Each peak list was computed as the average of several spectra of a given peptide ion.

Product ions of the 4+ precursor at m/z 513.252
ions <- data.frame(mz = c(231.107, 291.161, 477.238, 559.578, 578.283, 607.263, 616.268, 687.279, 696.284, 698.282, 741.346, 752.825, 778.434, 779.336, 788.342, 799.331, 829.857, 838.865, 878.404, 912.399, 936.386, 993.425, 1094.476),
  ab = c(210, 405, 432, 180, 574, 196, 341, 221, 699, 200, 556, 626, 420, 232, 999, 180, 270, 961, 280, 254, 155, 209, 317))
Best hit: ILFTALC[Carbamidomethyl]HTDHYTWSGK
Match confidence: high, 99%
Runners-up: n/a
Molecular formula: C94H136N24O26S | Monoisotopic mass: 2048.9778 Da | Protein match: Alcohol dehydrogenase class-3 (FDH, P93629) | Organism: Zea mays | Residues the ladder does not order: S15-K17
Explained peaks: y3+ 291.161 | y4+ 477.238 | y5+ 578.283 | y6+ 741.346 | y7+ 878.404 | y8+ 993.425 | y9+ 1094.476 | y10++ 616.268 | y11++ 696.284 | y12++ 752.825 | y13++ 788.342 | y14++ 838.865 | y14+++ 559.578 | y15++ 912.399 | y10-H2O++ 607.263 | y11-H2O++ 687.279 | y13-H2O++ 779.336 | y14-H2O++ 829.857

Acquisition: Material from Zea mays was analysed. The fragmentation method was CID.